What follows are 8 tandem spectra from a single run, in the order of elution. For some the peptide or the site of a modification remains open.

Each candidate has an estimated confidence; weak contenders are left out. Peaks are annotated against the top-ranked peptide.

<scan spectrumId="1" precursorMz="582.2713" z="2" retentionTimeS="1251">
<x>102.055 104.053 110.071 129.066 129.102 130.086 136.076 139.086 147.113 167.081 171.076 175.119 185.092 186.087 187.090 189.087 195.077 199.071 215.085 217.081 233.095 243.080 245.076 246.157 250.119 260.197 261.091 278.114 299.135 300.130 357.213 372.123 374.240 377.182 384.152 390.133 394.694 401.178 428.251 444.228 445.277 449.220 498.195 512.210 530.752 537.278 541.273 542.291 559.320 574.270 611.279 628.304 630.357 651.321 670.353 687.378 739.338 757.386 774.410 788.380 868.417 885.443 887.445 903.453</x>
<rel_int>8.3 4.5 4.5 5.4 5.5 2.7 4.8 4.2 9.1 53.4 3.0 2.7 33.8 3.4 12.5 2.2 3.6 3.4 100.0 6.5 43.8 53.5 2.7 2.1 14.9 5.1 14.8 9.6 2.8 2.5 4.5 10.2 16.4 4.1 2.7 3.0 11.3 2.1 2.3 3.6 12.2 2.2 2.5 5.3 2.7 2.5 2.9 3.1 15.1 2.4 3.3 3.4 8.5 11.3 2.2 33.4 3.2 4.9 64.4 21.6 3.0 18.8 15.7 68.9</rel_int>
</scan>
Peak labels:
m/z 102.055: a1
m/z 104.053: imm. M
m/z 129.066: GA internal
m/z 129.102: y1-H2O
m/z 130.086: y1-NH3
m/z 147.113: y1
m/z 186.087: AN internal
m/z 189.087: ES-CO internal
m/z 199.071: ES-H2O internal
m/z 217.081: ES internal
m/z 233.095: a2
m/z 243.080: b2-H2O
m/z 260.197: y2
m/z 261.091: b2
m/z 300.130: NAN internal
m/z 357.213: y3-NH3
m/z 372.123: b3-H2O
m/z 374.240: y3
m/z 390.133: b3
m/z 428.251: y4-NH3
m/z 445.277: y4
m/z 542.291: y5-NH3
m/z 559.320: y5
m/z 630.357: y6
m/z 670.353: y7-NH3
m/z 687.378: y7
m/z 757.386: y8-NH3
m/z 774.410: y8
m/z 885.443: y9-H2O
m/z 903.453: y9
Likeliest peptide: [+42.0106]-SMESGANANLK
Assignment confidence: fairly confident
Calculated mass: 1162.5288 Da | Source protein: MotA/TolQ/ExbB proton channel family protein (CLI71_07610, A0A0H5B5E1)

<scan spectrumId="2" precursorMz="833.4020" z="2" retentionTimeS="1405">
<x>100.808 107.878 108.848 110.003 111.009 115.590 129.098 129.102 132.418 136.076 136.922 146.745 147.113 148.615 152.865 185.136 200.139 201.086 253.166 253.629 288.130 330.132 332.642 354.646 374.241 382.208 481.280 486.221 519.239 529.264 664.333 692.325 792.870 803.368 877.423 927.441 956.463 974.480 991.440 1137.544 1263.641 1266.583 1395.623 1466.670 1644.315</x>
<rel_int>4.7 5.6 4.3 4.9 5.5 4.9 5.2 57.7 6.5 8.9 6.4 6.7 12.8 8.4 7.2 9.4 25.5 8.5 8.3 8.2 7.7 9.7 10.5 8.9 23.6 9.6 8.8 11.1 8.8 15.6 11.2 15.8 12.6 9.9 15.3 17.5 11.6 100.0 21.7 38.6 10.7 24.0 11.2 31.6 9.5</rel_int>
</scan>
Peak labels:
m/z 129.102: y1-H2O
m/z 136.076: imm. Y
m/z 147.113: y1
m/z 200.139: b2
m/z 201.086: AE internal
m/z 253.166: b3-H2O
m/z 330.132: AEE internal
m/z 374.241: y4
m/z 382.208: b4-H2O
m/z 486.221: PTSQ[+0.9840]A internal
m/z 529.264: b5
m/z 664.333: a6
m/z 692.325: b6
m/z 877.423: y9
m/z 956.463: y10-H2O
m/z 974.480: y10
m/z 1137.544: y11
m/z 1266.583: y12
m/z 1395.623: y13
m/z 1466.670: y14
Likeliest peptide: AKAEEYPTSQ[+0.9840]ADGGLK
Assignment confidence: fairly confident
Calculated mass: 1664.7893 Da

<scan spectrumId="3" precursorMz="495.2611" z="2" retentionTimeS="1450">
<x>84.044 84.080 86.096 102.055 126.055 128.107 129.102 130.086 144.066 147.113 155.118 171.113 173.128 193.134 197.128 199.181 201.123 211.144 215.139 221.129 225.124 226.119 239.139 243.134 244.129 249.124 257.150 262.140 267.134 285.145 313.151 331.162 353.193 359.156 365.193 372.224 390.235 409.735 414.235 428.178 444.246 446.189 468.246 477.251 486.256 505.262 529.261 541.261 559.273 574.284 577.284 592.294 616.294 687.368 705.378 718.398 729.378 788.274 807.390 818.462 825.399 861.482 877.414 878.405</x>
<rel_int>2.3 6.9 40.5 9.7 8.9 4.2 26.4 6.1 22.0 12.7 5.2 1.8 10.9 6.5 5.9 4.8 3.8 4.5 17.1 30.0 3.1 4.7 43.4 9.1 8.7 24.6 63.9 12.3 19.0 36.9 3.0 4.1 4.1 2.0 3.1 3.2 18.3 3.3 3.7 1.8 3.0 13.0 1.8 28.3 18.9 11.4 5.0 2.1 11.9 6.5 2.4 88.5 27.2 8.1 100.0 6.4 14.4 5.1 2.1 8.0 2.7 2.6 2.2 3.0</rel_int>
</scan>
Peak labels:
m/z 84.044: imm. E-H2O
m/z 84.080: imm. K-NH3
m/z 86.096: imm. L/I
m/z 102.055: imm. E
m/z 129.102: y1-H2O
m/z 130.086: y1-NH3
m/z 144.066: a1
m/z 147.113: y1
m/z 173.128: IS-CO internal
m/z 201.123: IS internal
m/z 244.129: y2-H2O
m/z 257.150: a2
m/z 262.140: y2
m/z 267.134: b2-H2O
m/z 285.145: b2
m/z 313.151: SDK-H2O internal
m/z 331.162: SDK internal
m/z 353.193: y6²⁺
m/z 359.156: DKD internal
m/z 372.224: y3-H2O
m/z 390.235: y3
m/z 409.735: y7²⁺
m/z 444.246: ISDK internal
m/z 446.189: SDKD internal
m/z 486.256: prec-H2O²⁺
m/z 505.262: y4
m/z 574.284: y5-H2O
m/z 592.294: y5
m/z 687.368: y6-H2O
m/z 705.378: y6
m/z 818.462: y7
m/z 825.399: b7-H2O
Likeliest peptide: [+42.0106]-ELISDKDK
Assignment confidence: fairly confident
Calculated mass: 988.5077 Da

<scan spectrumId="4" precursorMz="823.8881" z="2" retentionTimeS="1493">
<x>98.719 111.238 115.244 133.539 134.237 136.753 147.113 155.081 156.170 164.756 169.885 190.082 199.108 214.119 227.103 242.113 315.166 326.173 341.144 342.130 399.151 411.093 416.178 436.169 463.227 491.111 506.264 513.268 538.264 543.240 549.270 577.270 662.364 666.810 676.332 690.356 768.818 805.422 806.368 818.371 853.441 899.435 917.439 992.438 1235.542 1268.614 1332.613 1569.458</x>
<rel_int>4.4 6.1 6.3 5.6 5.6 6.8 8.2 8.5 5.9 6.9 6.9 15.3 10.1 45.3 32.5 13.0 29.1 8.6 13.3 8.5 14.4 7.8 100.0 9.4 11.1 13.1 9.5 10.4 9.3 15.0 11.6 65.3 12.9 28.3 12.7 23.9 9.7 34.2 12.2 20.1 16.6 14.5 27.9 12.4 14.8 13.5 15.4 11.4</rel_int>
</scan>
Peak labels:
m/z 190.082: y2
m/z 214.119: b2
m/z 242.113: PGS internal
m/z 315.166: b3
m/z 326.173: VPE internal
m/z 341.144: PEN internal
m/z 399.151: y4-NH3
m/z 416.178: y4
m/z 538.264: b6-H2O
m/z 543.240: PGSVSD internal
m/z 666.810: y13²⁺
m/z 992.438: y9
m/z 1268.614: y13-CH4SO
m/z 1332.613: y13
Likeliest peptide: VNTPGSVSDM[+15.9949]KVPENG
Assignment confidence: fairly confident
Calculated mass: 1645.7618 Da

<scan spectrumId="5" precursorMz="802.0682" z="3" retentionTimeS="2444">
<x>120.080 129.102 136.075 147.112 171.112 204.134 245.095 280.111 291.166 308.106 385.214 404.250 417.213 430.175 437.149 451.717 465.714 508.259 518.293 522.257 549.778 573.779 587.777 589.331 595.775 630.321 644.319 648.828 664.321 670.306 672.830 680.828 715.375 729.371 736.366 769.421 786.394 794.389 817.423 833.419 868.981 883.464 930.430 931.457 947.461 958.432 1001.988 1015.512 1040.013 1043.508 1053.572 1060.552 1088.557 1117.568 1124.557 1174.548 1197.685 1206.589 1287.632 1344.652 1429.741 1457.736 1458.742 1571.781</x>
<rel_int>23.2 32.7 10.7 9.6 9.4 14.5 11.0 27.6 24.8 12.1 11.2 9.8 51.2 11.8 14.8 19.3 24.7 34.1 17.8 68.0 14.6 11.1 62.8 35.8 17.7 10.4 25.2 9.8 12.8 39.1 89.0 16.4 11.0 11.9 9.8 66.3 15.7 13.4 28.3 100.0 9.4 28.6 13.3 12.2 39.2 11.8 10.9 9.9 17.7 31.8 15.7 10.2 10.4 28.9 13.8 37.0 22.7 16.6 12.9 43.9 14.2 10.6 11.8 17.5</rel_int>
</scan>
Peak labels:
m/z 120.080: imm. F
m/z 129.102: y1-H2O
m/z 136.075: imm. Y
m/z 147.112: y1
m/z 171.112: LG internal
m/z 204.134: y2
m/z 245.095: b2-NH3
m/z 291.166: y3
m/z 385.214: y8-CH4SO²⁺
m/z 404.250: y4
m/z 417.213: y8²⁺
m/z 430.175: NPM[+15.9949]A internal
m/z 465.714: b7²⁺
m/z 518.293: y5
m/z 522.257: b8²⁺
m/z 587.777: b9²⁺
m/z 589.331: y6
m/z 644.319: b10²⁺
m/z 664.321: b11-NH3²⁺
m/z 670.306: b5
m/z 672.830: b11²⁺
m/z 729.371: b12²⁺
m/z 736.366: y7
m/z 769.421: y8-CH4SO
m/z 786.394: b13²⁺
m/z 833.419: y8
m/z 883.464: y9-CH4SO
m/z 930.430: b7
m/z 947.461: y9
m/z 1015.512: a8
m/z 1043.508: b8
m/z 1053.572: y11-CH4SO
m/z 1060.552: y10
m/z 1117.568: y11
m/z 1174.548: b9
m/z 1287.632: b10
m/z 1344.652: b11
m/z 1429.741: a12
m/z 1457.736: b12
m/z 1458.742: b12 13C
m/z 1571.781: b13
Likeliest peptide: FNN[+0.9840]HRPYLMLGINPM[+15.9949]ANLSGK
Assignment confidence: tentative
Other contenders: FN[+0.9840]NHRPYLMLGINPM[+15.9949]ANLSGK - tentative
The doubt is over which residue is modified.

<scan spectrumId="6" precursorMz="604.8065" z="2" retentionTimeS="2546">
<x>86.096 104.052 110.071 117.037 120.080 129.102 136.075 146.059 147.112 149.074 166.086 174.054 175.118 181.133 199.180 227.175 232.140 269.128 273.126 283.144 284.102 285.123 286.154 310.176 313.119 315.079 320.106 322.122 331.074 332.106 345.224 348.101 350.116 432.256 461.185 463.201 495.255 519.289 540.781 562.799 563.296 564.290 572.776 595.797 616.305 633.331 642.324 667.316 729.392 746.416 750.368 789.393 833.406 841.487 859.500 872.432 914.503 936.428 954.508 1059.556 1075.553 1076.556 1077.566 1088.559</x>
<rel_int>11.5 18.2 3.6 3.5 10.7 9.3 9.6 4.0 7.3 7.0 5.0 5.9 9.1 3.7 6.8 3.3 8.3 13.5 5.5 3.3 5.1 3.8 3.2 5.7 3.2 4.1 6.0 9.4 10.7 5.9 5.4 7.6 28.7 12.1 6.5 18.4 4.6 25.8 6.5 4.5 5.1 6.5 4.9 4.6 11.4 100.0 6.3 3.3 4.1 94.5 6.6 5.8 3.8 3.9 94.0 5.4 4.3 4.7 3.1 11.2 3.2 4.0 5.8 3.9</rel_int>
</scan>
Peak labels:
m/z 86.096: imm. L/I
m/z 104.052: imm. M
m/z 175.118: y1
m/z 199.180: LI-CO internal
m/z 227.175: LI internal
m/z 232.140: y2
m/z 322.122: a2
m/z 332.106: b2-H2O
m/z 345.224: y3
m/z 350.116: b2
m/z 432.256: y4
m/z 463.201: b3
m/z 519.289: y5
m/z 595.797: prec-H2O²⁺
m/z 616.305: y6-NH3
m/z 633.331: y6
m/z 729.392: y7-NH3
m/z 746.416: y7
m/z 841.487: y8-H2O
m/z 859.500: y8
m/z 1059.556: y9-H2O
m/z 1077.566: y9
Likeliest peptide: MW[+31.9898]LINSSIGR
Assignment confidence: fairly confident
Calculated mass: 1207.6019 Da

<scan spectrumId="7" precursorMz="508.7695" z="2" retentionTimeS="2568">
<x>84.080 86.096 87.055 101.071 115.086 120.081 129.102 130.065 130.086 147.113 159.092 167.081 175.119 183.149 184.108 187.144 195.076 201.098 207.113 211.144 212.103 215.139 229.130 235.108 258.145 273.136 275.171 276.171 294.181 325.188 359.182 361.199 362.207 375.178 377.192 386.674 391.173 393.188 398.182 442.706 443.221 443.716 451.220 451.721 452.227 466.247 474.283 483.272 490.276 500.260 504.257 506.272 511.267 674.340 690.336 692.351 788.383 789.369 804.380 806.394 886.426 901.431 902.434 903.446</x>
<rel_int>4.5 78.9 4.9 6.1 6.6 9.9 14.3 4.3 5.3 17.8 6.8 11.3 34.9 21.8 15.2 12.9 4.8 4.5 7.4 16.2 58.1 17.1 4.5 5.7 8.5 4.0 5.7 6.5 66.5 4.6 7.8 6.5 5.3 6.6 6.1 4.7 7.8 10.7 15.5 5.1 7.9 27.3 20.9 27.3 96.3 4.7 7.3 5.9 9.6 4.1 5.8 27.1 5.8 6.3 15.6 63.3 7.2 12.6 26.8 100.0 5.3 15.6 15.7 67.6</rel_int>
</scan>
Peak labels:
m/z 86.096: imm. L/I
m/z 87.055: imm. N
m/z 159.092: imm. W
m/z 175.119: y1
m/z 183.149: a2
m/z 184.108: PN-CO internal
m/z 211.144: b2
m/z 212.103: PN internal
m/z 325.188: b3
m/z 375.178: y2-H2O
m/z 393.188: y2
m/z 398.182: PNW internal
m/z 443.716: y6-NH3²⁺
m/z 452.227: y6²⁺
m/z 483.272: a4
m/z 500.260: prec-NH3²⁺
m/z 506.272: y3
m/z 511.267: b4
m/z 674.340: y4-H2O
m/z 692.351: y4
m/z 789.369: y5-NH3
m/z 806.394: y5
m/z 886.426: y6-NH3
m/z 903.446: y6
Likeliest peptide: IPNWIW[+31.9898]R
Assignment confidence: fairly confident
Calculated mass: 1015.5239 Da

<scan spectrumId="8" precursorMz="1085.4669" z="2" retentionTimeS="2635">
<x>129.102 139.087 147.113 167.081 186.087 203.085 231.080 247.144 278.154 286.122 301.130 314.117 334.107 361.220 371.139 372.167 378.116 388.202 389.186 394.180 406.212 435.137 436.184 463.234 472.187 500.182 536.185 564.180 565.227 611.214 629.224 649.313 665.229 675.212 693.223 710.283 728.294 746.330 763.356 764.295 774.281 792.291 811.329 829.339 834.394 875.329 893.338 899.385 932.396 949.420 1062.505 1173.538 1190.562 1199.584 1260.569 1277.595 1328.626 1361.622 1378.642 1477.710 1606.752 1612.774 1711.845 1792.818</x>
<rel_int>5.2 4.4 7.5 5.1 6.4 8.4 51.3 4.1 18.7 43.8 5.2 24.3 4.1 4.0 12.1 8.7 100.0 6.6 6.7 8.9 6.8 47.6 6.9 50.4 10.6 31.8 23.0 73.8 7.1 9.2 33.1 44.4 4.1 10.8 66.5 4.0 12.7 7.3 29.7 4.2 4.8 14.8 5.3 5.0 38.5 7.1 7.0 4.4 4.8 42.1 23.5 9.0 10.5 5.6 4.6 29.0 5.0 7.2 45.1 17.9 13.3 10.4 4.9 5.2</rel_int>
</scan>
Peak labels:
m/z 129.102: y1-H2O
m/z 147.113: y1
m/z 186.087: AN internal
m/z 203.085: a2
m/z 231.080: b2
m/z 278.154: y2
m/z 301.130: NW internal
m/z 314.117: b3-CH4SO
m/z 334.107: M[+15.9949]GE internal
m/z 371.139: b4-CH4SO
m/z 372.167: ANW internal
m/z 378.116: b3
m/z 388.202: y3-H2O
m/z 389.186: y3-NH3
m/z 406.212: y3
m/z 435.137: b4
m/z 463.234: y4
m/z 500.182: b5-CH4SO
m/z 536.185: a5
m/z 564.180: b5
m/z 629.224: b6-CH4SO
m/z 649.313: y5
m/z 665.229: a6
m/z 675.212: b6-H2O
m/z 693.223: b6
m/z 728.294: b7-CH4SO
m/z 746.330: y6-NH3
m/z 763.356: y6
m/z 764.295: a7
m/z 774.281: b7-H2O
m/z 792.291: b7
m/z 829.339: b8-CH4SO
m/z 834.394: y7
m/z 875.329: b8-H2O
m/z 893.338: b8
m/z 932.396: y8-NH3
m/z 949.420: y8
m/z 1062.505: y9
m/z 1173.538: y10-NH3
m/z 1190.562: y10
m/z 1260.569: y11-NH3
m/z 1277.595: y11
m/z 1361.622: y12-NH3
m/z 1378.642: y12
m/z 1477.710: y13
m/z 1606.752: y14
m/z 1792.818: y16
Likeliest peptide: [+42.0106]-MGM[+15.9949]GEEVTSQIDANWGQMK
Assignment confidence: fairly confident
Calculated mass: 2168.9177 Da

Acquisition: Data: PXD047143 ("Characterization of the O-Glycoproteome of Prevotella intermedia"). Material from Prevotella intermedia ATCC 25611 = DSM 20706 was analysed. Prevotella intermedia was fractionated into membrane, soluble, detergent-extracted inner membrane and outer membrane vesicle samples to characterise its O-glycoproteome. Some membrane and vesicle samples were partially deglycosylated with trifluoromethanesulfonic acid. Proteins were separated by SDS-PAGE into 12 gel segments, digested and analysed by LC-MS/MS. Sample conditions: strain: ATCC 25611. Enzyme used for proteolysis: trypsin. Tandem mass spectra were obtained on Orbitrap Fusion Lumos.